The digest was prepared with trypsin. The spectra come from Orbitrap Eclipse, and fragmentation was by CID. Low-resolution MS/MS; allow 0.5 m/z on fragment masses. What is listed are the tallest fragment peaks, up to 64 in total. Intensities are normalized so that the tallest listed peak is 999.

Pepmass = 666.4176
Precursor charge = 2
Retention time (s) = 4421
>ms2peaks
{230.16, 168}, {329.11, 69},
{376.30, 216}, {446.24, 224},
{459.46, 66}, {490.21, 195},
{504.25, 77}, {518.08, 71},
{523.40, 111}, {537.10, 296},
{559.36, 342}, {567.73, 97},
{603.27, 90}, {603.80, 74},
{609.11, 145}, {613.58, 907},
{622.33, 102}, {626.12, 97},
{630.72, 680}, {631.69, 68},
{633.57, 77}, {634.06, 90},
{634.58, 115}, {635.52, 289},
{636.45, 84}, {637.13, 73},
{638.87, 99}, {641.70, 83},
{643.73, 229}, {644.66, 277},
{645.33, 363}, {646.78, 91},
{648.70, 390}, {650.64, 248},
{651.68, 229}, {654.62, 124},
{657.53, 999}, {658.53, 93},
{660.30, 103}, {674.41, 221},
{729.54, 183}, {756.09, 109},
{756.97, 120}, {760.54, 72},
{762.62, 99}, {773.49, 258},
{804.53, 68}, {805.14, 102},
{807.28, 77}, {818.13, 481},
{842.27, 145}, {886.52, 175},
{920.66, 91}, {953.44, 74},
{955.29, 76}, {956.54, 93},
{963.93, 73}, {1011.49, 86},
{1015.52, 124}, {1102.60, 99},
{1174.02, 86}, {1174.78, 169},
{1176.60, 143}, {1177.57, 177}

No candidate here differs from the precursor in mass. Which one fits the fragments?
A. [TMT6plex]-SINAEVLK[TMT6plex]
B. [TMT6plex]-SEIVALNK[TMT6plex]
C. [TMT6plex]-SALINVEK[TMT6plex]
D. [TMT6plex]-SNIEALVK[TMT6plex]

B, i.e. [TMT6plex]-SEIVALNK[TMT6plex]. b and y ions matched in the spectrum: 3 for A, 13 for B, 3 for C and 3 for D.

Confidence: almost certain, 99%
Assignments:
| m/z | ion |
|---|---|
| 376.30 | y1 |
| 490.21 | y2 |
| 603.27 | y3 |
| 674.41 | y4 |
| 773.49 | y5 |
| 886.52 | y6 |
| 1015.52 | y7 |
| 446.24 | b2 |
| 559.36 | b3 |
| 729.54 | b5 |
| 956.54 | b7 |
| 657.53 | prec-H2O++ |